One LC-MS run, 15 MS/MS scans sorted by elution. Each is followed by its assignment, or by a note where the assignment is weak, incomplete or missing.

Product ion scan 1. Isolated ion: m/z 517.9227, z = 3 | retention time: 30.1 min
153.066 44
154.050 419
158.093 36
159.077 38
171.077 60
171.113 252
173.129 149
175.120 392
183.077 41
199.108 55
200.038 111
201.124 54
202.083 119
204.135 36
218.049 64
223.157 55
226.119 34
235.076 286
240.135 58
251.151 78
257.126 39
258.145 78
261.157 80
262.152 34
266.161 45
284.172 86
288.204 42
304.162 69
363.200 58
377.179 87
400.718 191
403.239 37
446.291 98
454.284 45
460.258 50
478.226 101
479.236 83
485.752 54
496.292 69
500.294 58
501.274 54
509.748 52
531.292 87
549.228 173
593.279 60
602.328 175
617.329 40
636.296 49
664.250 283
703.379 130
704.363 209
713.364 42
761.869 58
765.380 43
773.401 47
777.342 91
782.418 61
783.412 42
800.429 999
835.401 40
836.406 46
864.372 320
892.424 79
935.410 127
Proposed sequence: HLNNNENNFAVHK via the M+1 peak (prob. 70%); none of these (prob. 30%)
Precursor neutral mass: 1550.746 Da (M+1 peak)
Assignments: y2 284.172 | b2 251.151 | b4 479.236 | b5 593.279 | y2-H2O 266.161 | a2 223.157

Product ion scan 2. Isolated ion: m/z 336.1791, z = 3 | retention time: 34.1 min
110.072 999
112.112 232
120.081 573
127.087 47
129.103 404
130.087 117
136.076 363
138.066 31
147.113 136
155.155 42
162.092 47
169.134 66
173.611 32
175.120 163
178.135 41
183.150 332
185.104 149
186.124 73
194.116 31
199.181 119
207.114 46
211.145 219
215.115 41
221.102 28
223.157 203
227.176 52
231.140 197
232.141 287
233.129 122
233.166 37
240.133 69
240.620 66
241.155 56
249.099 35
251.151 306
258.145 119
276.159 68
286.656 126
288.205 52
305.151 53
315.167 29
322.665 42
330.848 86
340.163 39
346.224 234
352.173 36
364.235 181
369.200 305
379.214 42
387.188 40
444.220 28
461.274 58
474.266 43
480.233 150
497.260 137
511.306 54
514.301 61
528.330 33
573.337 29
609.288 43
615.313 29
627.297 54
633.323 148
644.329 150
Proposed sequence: [Delta:H(2)C(2)]-LAYGDGKEK (prob. 85%); none of these (prob. 15%)
Precursor mass error: +2.3 ppm; Backbone bonds with an ion: 5 of 8; Precursor neutral mass: 1005.515 Da; Residues whose order the peaks leave open: L1-A2, G4-D5, G6-K7
Assignments: y1 147.113 | y2 276.159 | y4 461.274 | y4(2+) 231.140 | y6 633.323 | b2 211.145 | y1-H2O 129.103 | y1-NH3 130.087 | y2-H2O 258.145 | y3-NH3(2+) 194.116 | y6-H2O 615.313 | a1 112.112 | a2 183.150 | internal GKE 315.167 | immonium Y 136.076

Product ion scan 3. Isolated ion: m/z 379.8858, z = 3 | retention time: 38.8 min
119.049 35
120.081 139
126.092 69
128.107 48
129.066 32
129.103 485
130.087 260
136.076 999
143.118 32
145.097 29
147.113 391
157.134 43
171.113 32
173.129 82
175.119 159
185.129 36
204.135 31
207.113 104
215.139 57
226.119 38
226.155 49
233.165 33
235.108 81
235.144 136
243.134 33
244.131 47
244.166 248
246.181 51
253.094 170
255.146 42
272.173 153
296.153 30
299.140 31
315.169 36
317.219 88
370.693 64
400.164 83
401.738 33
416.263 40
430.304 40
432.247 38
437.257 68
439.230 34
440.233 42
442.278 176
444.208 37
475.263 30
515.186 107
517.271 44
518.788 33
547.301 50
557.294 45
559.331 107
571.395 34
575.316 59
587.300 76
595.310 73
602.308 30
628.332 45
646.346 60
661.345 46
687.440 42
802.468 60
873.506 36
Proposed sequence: VYADKEIAVK via the M+2 peak (prob. 99%)
Backbone bonds with an ion: 8 of 9; Precursor neutral mass: 1136.636 Da (M+2 peak); Residues whose order the peaks leave open: K5-E6
Assignments: y1 147.113 | y2 246.181 | y3 317.219 | y4 430.304 | y6 687.440 | y7 802.468 | y7(2+) 401.738 | y8 873.506 | y8(2+) 437.257 | y9(2+) 518.788 | y1-H2O 129.103 | y1-NH3 130.087 | a2 235.144 | internal ADK 315.169 | internal ADKE 444.208 | immonium Y 136.076

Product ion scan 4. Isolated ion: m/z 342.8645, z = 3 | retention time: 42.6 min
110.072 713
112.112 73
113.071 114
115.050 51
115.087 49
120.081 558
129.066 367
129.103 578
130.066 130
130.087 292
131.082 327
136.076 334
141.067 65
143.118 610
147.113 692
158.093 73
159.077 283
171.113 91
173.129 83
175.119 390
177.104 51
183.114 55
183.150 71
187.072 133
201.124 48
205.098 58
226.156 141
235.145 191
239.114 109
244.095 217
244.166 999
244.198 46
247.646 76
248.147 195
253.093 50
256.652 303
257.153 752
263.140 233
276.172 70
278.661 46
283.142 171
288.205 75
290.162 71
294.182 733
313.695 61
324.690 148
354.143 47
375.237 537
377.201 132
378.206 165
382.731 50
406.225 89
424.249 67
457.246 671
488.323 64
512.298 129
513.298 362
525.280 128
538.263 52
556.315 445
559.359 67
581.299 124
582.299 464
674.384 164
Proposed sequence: ITHDAISLR via the M+1 peak (prob. 98%)
Backbone bonds with an ion: 7 of 8; Precursor neutral mass: 1025.572 Da (M+1 peak); Residues whose order the peaks leave open: I1-T2
Assignments: y1 175.119 | y2 288.205 | y3 375.237 | y4 488.323 | y5 559.359 | y6 674.384 | y7(2+) 406.225 | b5 538.263 | y1-NH3 158.093 | immonium H 110.072

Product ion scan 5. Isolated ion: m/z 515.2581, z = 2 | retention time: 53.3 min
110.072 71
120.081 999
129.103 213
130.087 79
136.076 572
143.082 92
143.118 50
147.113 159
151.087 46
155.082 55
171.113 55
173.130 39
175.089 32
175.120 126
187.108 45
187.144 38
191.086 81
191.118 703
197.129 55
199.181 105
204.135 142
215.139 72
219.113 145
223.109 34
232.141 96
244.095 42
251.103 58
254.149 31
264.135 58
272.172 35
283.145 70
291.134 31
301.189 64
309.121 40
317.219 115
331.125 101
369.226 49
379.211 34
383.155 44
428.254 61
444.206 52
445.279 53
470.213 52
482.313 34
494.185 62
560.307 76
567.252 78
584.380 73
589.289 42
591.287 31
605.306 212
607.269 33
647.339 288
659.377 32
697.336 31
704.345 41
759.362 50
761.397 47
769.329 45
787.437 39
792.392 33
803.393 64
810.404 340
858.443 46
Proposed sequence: AFYSDQLGK via the M+1 peak (prob. 99%)
Backbone bonds with an ion: 7 of 8; Precursor neutral mass: 1028.502 Da (M+1 peak); Residues whose order the peaks leave open: A1-F2
Assignments: y1 147.113 | y2 204.135 | y3 317.219 | y4 445.279 | y5 560.307 | y6 647.339 | y7 810.404 | b2 219.113 | y1-H2O 129.103 | y1-NH3 130.087 | y2-NH3 187.108 | y4-NH3 428.254 | y7-H2O 792.392 | a2 191.118 | internal LG-CO 143.118 | internal LG 171.113 | internal YS-CO 223.109 | internal DQ 244.095 | internal YS 251.103 | internal SDQ 331.125 | immonium F 120.081 | immonium Y 136.076

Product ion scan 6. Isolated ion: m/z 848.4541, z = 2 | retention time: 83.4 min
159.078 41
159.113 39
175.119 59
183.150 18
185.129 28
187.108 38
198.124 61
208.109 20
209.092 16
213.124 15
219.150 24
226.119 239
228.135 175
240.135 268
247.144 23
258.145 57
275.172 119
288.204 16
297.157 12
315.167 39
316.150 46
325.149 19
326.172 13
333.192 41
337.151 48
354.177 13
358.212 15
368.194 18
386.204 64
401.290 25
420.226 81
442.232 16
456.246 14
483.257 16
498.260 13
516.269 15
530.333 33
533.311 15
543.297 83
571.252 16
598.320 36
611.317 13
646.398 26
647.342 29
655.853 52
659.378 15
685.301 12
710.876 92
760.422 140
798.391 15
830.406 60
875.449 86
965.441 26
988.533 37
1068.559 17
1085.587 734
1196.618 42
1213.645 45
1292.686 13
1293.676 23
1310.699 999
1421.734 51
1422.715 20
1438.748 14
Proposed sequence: ASVQPQPLDTEELIR (prob. 75%); none of these (prob. 25%)
Precursor neutral mass: 1694.894 Da
Assignments: y1 175.119 | y2 288.204 | y3 401.290 | y4 530.333 | y5 659.378 | y6 760.422 | y7 875.449 | y8 988.533 | y9 1085.587 | y9(2+) 543.297 | y10 1213.645 | y11 1310.699 | y11(2+) 655.853 | y12 1438.748 | b2 159.078 | b3 258.145 | b4 386.204 | b5 483.257 | b6 611.317 | y9-NH3 1068.559 | y10-NH3 1196.618 | y10-H2O(2+) 598.320 | y11-H2O 1292.686 | y11-NH3 1293.676 | y11-NH3(2+) 647.342 | y12-NH3 1421.734 | y12-H2O(2+) 710.876 | b3-H2O 240.135 | b4-H2O 368.194 | a4 358.212 | internal SV-CO 159.113 | internal SV 187.108 | internal QP-CO 198.124 | internal QP 226.119 | internal VQ 228.135 | internal SVQ-H2O 297.157 | internal SVQ 315.167 | internal PLD 326.172 | internal QPQ 354.177 | internal PLDTEE 685.301

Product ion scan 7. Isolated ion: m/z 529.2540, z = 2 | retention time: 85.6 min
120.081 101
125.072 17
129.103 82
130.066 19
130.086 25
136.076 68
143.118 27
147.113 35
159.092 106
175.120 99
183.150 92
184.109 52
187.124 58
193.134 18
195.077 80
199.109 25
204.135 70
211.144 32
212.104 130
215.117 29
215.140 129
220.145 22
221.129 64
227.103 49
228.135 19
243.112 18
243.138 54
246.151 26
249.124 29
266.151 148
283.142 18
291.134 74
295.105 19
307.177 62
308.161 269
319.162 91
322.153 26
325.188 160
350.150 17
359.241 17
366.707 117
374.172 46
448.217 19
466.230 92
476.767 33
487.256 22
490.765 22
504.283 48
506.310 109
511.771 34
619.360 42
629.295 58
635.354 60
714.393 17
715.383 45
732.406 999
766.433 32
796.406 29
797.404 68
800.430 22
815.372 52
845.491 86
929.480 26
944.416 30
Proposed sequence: IEWYFN[Deamidated]GK (prob. 98%)
Precursor mass error: +1.7 ppm; Backbone bonds with an ion: 7 of 7; Precursor neutral mass: 1056.493 Da; Residues whose order the peaks leave open: none
Assignments: y1 147.113 | y2 204.135 | y3 319.162 | y4 466.230 | y5 629.295 | y6 815.372 | y7 944.416 | b2 243.138 | y1-H2O 129.103 | y1-NH3 130.086 | y4-H2O 448.217 | a2 215.140 | immonium F 120.081 | immonium Y 136.076 | immonium W 159.092

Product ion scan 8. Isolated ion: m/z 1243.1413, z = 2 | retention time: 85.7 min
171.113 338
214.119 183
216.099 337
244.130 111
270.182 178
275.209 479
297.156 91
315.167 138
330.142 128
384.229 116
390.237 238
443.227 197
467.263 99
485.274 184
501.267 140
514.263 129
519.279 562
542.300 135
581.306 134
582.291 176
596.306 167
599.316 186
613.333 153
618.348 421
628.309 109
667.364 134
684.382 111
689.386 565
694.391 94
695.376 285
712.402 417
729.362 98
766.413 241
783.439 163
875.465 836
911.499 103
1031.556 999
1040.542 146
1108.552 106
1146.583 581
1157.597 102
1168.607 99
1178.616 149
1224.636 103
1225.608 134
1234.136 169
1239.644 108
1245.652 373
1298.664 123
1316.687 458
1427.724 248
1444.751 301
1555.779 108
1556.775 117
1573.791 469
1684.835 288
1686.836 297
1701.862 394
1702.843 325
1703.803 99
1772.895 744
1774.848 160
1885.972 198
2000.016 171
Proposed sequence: AVVNTNLAQEQAVDGVWAVEDKK via the M+1 peak (prob. 99%)
Backbone bonds with an ion: 19 of 22; Precursor neutral mass: 2484.268 Da (M+1 peak); Residues whose order the peaks leave open: A1-V2, G15-V16
Assignments: y2 275.209 | y3 390.237 | y4 519.279 | y5 618.348 | y6 689.386 | y7 875.465 | y9 1031.556 | y10 1146.583 | y11 1245.652 | y12 1316.687 | y13 1444.751 | y14 1573.791 | y15 1701.862 | y16 1772.895 | y17 1885.972 | y18 2000.016 | y21(2+) 1157.597 | b2 171.113 | b3 270.182 | b4 384.229 | b5 485.274 | b6 599.316 | b7 712.402 | b8 783.439 | b9 911.499 | b10 1040.542 | b11 1168.607 | b12 1239.644 | y4-H2O 501.267 | y13-NH3 1427.724 | y14-H2O 1555.779 | y14-NH3 1556.775 | y15-NH3 1684.835 | b5-H2O 467.263 | b6-H2O 581.306 | b6-NH3 582.291 | b7-H2O 694.391 | b7-NH3 695.376 | b8-NH3 766.413 | precursor-NH3(2+) 1234.136 | internal VN 214.119 | internal NT 216.099 | internal DK 244.130 | internal VNT-H2O 297.156 | internal VNT 315.167 | internal NTN 330.142 | internal NTNL 443.227

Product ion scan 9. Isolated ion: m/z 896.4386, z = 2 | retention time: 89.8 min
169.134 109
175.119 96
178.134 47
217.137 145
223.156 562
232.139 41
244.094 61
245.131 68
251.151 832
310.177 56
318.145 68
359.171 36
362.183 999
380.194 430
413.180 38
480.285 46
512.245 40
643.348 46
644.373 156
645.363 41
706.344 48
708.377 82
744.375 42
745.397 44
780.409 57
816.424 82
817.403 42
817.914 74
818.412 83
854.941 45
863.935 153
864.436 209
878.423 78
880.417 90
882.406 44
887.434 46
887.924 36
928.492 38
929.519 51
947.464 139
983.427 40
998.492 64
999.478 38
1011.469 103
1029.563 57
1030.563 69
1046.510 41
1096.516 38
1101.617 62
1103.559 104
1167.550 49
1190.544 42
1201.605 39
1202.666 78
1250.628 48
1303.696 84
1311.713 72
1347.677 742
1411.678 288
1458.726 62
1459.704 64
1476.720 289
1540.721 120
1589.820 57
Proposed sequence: HLEPFGVMGDLATTM[Oxidation]R via the M+1 peak (prob. 65%); HLEPFGVM[Oxidation]GDLATTMR via the M+1 peak (prob. 15%); none of these (prob. 20%)
The peaks do not settle the modification site.
Precursor neutral mass: 1790.863 Da (M+1 peak)
Assignments, assuming the first: y1 175.119 | y6 708.377 | y8 880.417 | y9 1011.469 | y11 1167.550 | y13 1411.678 | y13(2+) 706.344 | y14 1540.721 | b2 251.151 | b3 380.194 | b7 780.409 | y6-CH4SO 644.373 | y8-CH4SO 816.424 | y9-CH4SO 947.464 | y11-CH4SO 1103.559 | y12-CH4SO 1250.628 | y13-CH4SO 1347.677 | y14-CH4SO 1476.720 | b3-H2O 362.183 | a2 223.156 | precursor-CH4SO(2+) 863.935 | precursor-NH3(2+) 887.434 | internal PF 245.131 | precursor-CH4SO(2+) M+1 864.436

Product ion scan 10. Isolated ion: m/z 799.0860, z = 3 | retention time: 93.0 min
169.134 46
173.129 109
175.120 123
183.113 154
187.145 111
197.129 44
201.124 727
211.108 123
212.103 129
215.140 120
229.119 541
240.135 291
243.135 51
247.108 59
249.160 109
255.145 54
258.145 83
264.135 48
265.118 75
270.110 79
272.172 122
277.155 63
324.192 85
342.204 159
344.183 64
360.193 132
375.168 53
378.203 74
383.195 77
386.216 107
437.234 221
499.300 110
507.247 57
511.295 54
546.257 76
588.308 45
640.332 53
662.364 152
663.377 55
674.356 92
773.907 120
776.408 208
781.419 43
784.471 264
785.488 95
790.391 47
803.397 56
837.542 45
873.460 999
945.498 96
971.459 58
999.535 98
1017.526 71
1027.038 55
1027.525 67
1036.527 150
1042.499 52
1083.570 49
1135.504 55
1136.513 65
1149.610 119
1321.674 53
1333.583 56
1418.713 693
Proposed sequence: EVLYTIEKPGDLYPNYINPR via the M+1 peak (prob. 99%)
Backbone bonds with an ion: 14 of 19; Precursor neutral mass: 2394.236 Da (M+1 peak); Residues whose order the peaks leave open: E1-V2, T5-E7, P9-D11
Assignments: y1 175.120 | y2 272.172 | y3 386.216 | y4 499.300 | y5 662.364 | y6 776.408 | y7 873.460 | y7(2+) 437.234 | y8 1036.527 | y9 1149.610 | y12 1418.713 | y13(2+) 773.907 | y16(2+) 945.498 | y18(2+) 1083.570 | b2 229.119 | b3 342.204 | y2-NH3 255.145 | b2-H2O 211.108 | b3-H2O 324.192 | b5-H2O 588.308 | a2 201.124 | internal TI-CO 187.145 | internal TI-H2O 197.129 | internal PN 212.103 | internal TI 215.140 | internal EK-H2O 240.135 | internal IE 243.135 | internal YT-H2O 247.108 | internal LY-CO 249.160 | internal EK 258.145 | internal YT 265.118 | internal PGD 270.110 | internal LY 277.155 | internal TIE 344.183 | internal LYT-H2O 360.193 | internal YPN 375.168 | internal LYT 378.203 | internal PGDL 383.195 | internal YTIE 507.247 | internal PGDLY 546.257

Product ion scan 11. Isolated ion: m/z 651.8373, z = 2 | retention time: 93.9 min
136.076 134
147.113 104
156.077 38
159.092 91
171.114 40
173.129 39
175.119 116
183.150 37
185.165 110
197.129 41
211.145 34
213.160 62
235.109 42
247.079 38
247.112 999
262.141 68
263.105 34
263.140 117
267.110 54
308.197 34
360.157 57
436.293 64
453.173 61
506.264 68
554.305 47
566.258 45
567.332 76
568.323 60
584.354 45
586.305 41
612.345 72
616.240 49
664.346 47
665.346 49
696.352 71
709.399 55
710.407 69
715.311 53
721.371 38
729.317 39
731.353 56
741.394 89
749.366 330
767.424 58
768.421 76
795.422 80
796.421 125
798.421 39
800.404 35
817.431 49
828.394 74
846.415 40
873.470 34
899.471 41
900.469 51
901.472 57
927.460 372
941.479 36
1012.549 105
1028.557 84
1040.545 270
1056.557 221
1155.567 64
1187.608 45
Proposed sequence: VLVYHEGELFP (prob. 90%)
Precursor mass error: -4.3 ppm; Backbone bonds with an ion: 8 of 10; Precursor neutral mass: 1301.660 Da; Residues whose order the peaks leave open: V1-L2, V3-Y4
Assignments: y2 263.140 | y7 828.394 | b2 213.160 | b5 612.345 | b6 741.394 | b7 798.421 | b8 927.460 | b9 1040.545 | b10 1187.608 | a2 185.165 | a5 584.354 | a8 899.471 | a9 1012.549 | internal HEGE 453.173 | immonium Y 136.076

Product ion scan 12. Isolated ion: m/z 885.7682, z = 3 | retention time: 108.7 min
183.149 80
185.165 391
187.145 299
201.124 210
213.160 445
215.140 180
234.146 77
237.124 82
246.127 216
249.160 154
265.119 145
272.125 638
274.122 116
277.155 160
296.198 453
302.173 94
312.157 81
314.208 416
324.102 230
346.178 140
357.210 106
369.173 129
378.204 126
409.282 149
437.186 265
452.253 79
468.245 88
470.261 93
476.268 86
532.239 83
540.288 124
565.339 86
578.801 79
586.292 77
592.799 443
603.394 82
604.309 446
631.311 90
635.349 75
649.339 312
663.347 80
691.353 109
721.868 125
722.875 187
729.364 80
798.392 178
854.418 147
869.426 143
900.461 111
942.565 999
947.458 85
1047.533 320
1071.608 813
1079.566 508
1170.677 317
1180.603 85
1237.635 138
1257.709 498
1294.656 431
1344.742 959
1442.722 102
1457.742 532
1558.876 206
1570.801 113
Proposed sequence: VGDLTYLYC[Carbamidomethyl]IYGGTPLAH[Carbamidomethyl]PSWSK (prob. 90%)
Precursor mass error: -0.4 ppm; Backbone bonds with an ion: 12 of 22; Precursor neutral mass: 2654.283 Da; Residues whose order the peaks leave open: V1-D3, L4-L7, Y8-C9, P15-L16, P19-W21, S22-K23
Assignments: y2 234.146 | y5 604.309 | y6 798.392 | y7 869.426 | y9 1079.566 | y9(2+) 540.288 | y10 1180.603 | y11 1237.635 | y12 1294.656 | y13(2+) 729.364 | y14 1570.801 | y16(2+) 947.458 | b3 272.125 | y5-H2O 586.292 | b5-H2O 468.245 | b6-H2O 631.311 | internal LTY 378.204 | internal LYC[Carbamidomethyl] 437.186

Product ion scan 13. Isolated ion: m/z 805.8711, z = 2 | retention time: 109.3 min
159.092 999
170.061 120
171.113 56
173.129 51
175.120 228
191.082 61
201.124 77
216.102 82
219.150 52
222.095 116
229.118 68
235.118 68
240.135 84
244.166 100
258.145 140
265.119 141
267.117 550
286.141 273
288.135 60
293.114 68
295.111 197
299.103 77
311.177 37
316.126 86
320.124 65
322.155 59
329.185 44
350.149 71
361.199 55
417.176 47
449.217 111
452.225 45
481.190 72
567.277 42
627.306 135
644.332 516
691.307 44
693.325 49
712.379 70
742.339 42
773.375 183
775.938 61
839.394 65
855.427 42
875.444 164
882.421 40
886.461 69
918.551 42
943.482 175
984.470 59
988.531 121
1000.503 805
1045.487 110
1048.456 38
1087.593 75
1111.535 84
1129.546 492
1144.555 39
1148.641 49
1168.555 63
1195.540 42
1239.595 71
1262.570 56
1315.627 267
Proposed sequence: MYWEGGIEPWWR via the M+1 peak (prob. 99%)
Backbone bonds with an ion: 9 of 11; Precursor neutral mass: 1609.728 Da (M+1 peak); Residues whose order the peaks leave open: M1-Y2, P9-W10
Assignments: y1 175.120 | y2 361.199 | y4 644.332 | y5 773.375 | y6 886.461 | y7 943.482 | y8 1000.503 | y9 1129.546 | y10 1315.627 | b2 295.111 | b3 481.190 | y4-NH3 627.306 | y9-H2O 1111.535 | a2 267.117 | internal GI 171.113 | internal YW-CO 322.155 | internal YW 350.149 | immonium W 159.092

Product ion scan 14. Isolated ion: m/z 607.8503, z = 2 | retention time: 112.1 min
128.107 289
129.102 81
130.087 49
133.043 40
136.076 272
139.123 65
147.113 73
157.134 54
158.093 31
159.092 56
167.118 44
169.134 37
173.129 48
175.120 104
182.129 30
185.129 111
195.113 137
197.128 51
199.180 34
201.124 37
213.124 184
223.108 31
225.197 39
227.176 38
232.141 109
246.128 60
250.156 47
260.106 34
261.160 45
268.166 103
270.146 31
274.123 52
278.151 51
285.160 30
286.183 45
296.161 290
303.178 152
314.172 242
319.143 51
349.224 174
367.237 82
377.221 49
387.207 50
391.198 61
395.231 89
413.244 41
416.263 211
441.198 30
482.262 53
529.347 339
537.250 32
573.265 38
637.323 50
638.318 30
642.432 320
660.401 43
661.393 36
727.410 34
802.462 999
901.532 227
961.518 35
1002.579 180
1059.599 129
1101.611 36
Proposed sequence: [Acetyl]-IGTVC[Carbamidomethyl]ILLAGR (prob. 85%); none of these (prob. 15%)
Precursor mass error: +0.6 ppm; Backbone bonds with an ion: 10 of 10; Precursor neutral mass: 1213.686 Da; Residues whose order the peaks leave open: none
Assignments: y1 175.120 | y2 232.141 | y3 303.178 | y4 416.263 | y5 529.347 | y6 642.432 | y7 802.462 | y8 901.532 | y9 1002.579 | y10 1059.599 | b2 213.124 | b3 314.172 | b4 413.244 | y1-NH3 158.093 | b2-H2O 195.113 | b3-H2O 296.161 | b4-H2O 395.231 | a1 128.107 | a2 185.129 | internal TV-CO 173.129 | internal IL-CO 199.180 | internal TV 201.124 | internal IL 227.176 | internal C[Carbamidomethyl]I-CO 246.128 | internal VC[Carbamidomethyl] 260.106 | internal C[Carbamidomethyl]I 274.123 | internal C[Carbamidomethyl]IL 387.207 | immonium C(cam) 133.043

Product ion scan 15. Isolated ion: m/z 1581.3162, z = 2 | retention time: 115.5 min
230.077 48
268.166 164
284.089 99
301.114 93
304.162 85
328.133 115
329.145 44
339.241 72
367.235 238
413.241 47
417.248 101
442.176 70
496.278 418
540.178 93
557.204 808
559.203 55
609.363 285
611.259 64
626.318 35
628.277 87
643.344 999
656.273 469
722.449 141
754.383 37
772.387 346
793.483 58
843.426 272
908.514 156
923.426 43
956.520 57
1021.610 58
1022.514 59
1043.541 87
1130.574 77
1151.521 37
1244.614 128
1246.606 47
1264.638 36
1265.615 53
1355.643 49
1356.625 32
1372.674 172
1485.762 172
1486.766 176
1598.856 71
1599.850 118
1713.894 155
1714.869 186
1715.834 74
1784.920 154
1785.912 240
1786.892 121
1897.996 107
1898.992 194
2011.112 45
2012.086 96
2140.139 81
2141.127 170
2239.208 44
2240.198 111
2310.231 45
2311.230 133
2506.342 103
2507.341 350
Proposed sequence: C[Pyro-carbamidomethyl]LANDVPVAVEILADIIQNSSLAEPEIER (prob. 70%); none of these (prob. 30%)
Precursor neutral mass: 3160.618 Da
Assignments: y2 304.162 | y3 417.248 | y5 643.344 | y6 772.387 | y7 843.426 | y8 956.520 | y9 1043.541 | y10 1130.574 | y11 1244.614 | y12 1372.674 | y13 1485.762 | y14 1598.856 | y15 1713.894 | y16 1784.920 | y17 1897.996 | y19 2140.139 | y20 2239.208 | y21 2310.231 | y23 2506.342 | b3 328.133 | b4 442.176 | b5 557.204 | b6 656.273 | b9 923.426 | b10 1022.514 | b12 1264.638 | y5-NH3 626.318 | y6-H2O 754.383 | y12-NH3 1355.643 | b5-NH3 540.178 | b12-H2O 1246.606 | a6 628.277 | internal ND 230.077 | internal PVA 268.166 | internal AND 301.114 | internal NDV 329.145 | internal VPVA 367.235 | internal AVEI 413.241 | internal PVAVE 496.278 | internal PVAVEI 609.363 | y13 M+1 1486.766 | y14 M+1 1599.850 | y16 M+1 1785.912 | y17 M+1 1898.992 | y19 M+1 2141.127 | y20 M+1 2240.198

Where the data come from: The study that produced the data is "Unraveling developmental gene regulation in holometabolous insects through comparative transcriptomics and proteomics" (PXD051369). The sample is from Bombyx mori. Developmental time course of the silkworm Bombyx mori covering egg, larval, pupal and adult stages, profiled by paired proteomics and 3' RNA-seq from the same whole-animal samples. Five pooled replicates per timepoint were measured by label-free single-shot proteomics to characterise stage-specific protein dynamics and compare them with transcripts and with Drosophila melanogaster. Protease used: trypsin. For these measurements the instrument was Orbitrap Exploris 480 and fragmentation was done by HCD.